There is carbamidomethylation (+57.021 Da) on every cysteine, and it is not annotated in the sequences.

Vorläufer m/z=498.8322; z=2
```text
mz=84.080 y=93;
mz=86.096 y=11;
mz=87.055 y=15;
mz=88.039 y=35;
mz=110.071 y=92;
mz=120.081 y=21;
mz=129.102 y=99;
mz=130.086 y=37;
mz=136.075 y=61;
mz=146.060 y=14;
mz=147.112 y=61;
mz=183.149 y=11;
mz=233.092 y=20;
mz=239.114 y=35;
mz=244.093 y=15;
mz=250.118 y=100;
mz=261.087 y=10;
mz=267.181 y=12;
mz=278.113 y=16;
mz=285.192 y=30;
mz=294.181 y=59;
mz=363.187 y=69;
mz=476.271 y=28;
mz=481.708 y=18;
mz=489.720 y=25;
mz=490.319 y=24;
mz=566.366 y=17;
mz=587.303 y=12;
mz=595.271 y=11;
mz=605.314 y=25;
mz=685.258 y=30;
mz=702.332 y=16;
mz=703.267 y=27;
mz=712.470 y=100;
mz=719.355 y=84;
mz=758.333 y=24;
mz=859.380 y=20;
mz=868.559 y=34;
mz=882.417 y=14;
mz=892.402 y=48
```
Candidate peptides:
1) KGVPLLNKK [90%]
Calculated mass: 995.6492 Da | Backbone bonds with an ion: 3 of 8 | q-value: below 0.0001 | Source protein: Chaperone protein dnaJ A6 (KIW84_052724, A0A9D4WQT0) | Organism: Pisum sativum | Precursor neutral mass: 995.650 Da
Fragment matches: 84.080 [Imm-K-NH3] | 86.096 [Imm-L/I] | 87.055 [Imm-N] | 129.102 [y1-H2O] | 130.086 [y1-NH3] | 147.112 [y1] | 267.181 [b3-H2O] | 285.192 [b3] | 490.319 [prec-NH3++] | 566.366 [int. PLLNK] | 712.470 [y6] | 868.559 [y8]
Apparently also in the isolation window: HTYGEDFK, charge 2, m/z 498.72; its peaks: 239.114 [b2] | 294.181 [y2] | 595.271 [y5] | 703.267 [b6] | 758.333 [y6] | 859.380 [y7]

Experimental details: The biological material was derived from Lathyrus oleraceus. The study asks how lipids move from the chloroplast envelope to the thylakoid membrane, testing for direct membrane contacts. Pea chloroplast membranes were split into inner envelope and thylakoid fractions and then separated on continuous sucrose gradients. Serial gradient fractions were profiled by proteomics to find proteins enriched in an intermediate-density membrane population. Experimental condition: material: chloroplast membrane fraction; extract: sucrose gradient membrane fraction, in-gel tryptic digest. Cleaved with trypsin. The instrument used was Orbitrap Eclipse.